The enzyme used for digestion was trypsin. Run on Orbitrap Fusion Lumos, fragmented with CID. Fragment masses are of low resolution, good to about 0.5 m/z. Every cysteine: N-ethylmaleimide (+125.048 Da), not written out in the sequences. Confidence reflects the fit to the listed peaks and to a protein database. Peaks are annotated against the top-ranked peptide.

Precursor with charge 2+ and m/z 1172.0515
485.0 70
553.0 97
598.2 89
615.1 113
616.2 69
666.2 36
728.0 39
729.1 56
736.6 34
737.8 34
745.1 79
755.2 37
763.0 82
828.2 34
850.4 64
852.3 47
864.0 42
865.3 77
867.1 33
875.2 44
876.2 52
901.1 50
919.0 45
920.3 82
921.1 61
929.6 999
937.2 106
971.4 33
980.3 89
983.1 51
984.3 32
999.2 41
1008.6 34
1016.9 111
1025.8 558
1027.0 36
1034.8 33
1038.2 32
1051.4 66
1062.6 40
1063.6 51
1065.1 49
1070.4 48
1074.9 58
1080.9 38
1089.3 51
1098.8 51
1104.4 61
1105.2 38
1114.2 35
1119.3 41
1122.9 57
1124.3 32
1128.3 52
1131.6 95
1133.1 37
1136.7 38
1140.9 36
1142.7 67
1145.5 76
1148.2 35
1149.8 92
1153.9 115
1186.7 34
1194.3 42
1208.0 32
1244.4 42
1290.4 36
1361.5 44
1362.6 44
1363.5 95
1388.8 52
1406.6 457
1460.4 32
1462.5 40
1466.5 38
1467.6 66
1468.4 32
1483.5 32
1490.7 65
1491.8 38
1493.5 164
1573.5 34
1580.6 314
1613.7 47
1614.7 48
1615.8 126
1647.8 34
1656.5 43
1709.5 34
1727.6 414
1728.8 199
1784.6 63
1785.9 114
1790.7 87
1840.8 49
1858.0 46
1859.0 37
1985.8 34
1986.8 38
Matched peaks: 553.0 y4; 666.2 y5; 865.3 y7; 980.3 y8; 1051.4 y9; 1406.6 y12; 1493.5 y13; 1580.6 y14; 1727.6 y15; 1840.8 y16; 1025.8 y18++; 616.2 b5; 850.4 b7; 937.2 b8; 1363.5 b12; 1790.7 b16; 1709.5 y15-H2O; 1016.9 y18-H2O++; 485.0 b4-H2O; 598.2 b5-H2O; 1460.4 b13-H2O; 1728.8 y15 iso1
Possible peptides:
1. EYPLLFSSPEEADQAINEYK: confident
Molecular formula: C106H155N23O37; Monoisotopic mass: 2342.0954 Da; Precursor error: -3.0 ppm; Share of listed intensity explained: 40%; Bond coverage: 11 of 19; Neutral mass: 2342.088 Da; Order not shown by the fragments: E1-Y2, P3-L4, P9-E11, Q14-A15, N17-K20